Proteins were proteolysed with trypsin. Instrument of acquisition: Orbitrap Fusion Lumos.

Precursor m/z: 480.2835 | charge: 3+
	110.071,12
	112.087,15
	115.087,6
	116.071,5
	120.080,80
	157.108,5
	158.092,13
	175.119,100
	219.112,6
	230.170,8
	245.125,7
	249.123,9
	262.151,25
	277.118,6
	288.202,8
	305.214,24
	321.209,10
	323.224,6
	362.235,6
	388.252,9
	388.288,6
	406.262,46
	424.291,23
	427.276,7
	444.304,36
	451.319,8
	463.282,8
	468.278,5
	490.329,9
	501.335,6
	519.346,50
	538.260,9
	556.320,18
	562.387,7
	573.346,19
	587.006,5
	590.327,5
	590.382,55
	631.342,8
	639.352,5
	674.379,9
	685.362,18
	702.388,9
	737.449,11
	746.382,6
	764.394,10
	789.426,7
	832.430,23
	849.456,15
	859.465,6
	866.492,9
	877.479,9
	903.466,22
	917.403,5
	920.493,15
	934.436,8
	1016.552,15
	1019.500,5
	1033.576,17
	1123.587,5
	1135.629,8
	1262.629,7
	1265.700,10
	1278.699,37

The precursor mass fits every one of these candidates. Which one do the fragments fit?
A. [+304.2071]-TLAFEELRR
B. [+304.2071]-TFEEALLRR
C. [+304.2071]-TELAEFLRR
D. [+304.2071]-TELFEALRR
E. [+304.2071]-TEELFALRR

A, [+304.2071]-TLAFEELRR.

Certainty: 0.99
What each peak is: 112.09 (Imm-R-NH3); 120.08 (Imm-F); 157.11 (y1-H2O); 158.09 (y1-NH3); 175.12 (y1); 219.11 (AF internal); 249.12 (FE-CO internal); 277.12 (FE internal); 305.21 (intact tag); 406.26 (b1); 427.28 (y3-NH3); 444.30 (y3); 501.34 (b2-H2O); 519.35 (b2); 556.32 (y4-NH3); 562.39 (a3); 573.35 (y4); 590.38 (b3); 685.36 (y5-NH3); 702.39 (y5); 737.45 (b4); 832.43 (y6-NH3); 849.46 (y6); 866.49 (b5); 903.47 (y7-NH3); 920.49 (y7); 1016.55 (y8-NH3); 1033.58 (y8)